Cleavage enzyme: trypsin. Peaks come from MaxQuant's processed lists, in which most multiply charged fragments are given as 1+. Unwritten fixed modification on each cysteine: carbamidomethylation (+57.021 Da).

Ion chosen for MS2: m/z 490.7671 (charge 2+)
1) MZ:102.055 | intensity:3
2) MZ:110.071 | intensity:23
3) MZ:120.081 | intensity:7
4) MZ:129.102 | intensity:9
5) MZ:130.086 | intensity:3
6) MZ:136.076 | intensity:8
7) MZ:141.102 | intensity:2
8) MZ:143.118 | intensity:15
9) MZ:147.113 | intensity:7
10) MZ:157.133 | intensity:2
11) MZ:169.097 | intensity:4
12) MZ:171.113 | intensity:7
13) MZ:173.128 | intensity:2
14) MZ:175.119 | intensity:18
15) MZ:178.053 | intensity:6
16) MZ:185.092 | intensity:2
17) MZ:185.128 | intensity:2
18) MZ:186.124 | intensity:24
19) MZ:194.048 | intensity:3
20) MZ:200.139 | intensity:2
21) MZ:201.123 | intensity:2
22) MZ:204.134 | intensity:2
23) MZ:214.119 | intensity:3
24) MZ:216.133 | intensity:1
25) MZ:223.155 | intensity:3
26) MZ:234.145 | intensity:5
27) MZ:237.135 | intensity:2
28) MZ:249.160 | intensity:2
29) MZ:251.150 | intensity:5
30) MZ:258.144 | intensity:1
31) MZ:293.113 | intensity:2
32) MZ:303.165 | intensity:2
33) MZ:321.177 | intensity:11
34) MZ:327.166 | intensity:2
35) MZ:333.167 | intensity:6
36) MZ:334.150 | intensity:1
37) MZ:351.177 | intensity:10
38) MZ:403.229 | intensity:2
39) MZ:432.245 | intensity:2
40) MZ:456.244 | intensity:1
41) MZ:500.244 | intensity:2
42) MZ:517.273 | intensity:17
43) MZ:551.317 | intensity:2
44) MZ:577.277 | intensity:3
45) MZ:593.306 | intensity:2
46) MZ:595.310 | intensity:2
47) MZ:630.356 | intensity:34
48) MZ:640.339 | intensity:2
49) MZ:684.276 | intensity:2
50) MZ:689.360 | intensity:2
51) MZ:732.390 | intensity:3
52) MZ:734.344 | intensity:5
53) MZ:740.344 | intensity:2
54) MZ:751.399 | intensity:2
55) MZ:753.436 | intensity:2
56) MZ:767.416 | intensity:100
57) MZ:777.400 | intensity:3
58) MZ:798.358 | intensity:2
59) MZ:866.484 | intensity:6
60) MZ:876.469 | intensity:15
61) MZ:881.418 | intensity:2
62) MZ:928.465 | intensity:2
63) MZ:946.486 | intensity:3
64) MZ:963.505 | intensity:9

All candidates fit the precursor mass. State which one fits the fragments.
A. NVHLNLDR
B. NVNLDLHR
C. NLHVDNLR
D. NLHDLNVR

A

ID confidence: 99%
Annotation:
- 767.416: y6+
- 630.356: y5+
- 186.124: a2+
- 110.071: imm H
- 175.119: y1+
- 517.273: y4+
- 351.177: b3+
- 333.167: b3-H2O+
- 866.484: y7+
- 251.150: internal HL
- 214.119: b2+
- 223.155: internal HL-CO
- 237.135: internal VH
- 403.229: y3+
- 500.244: y4-NH3+
- 456.244: internal LNLD
- 334.150: b3-NH3+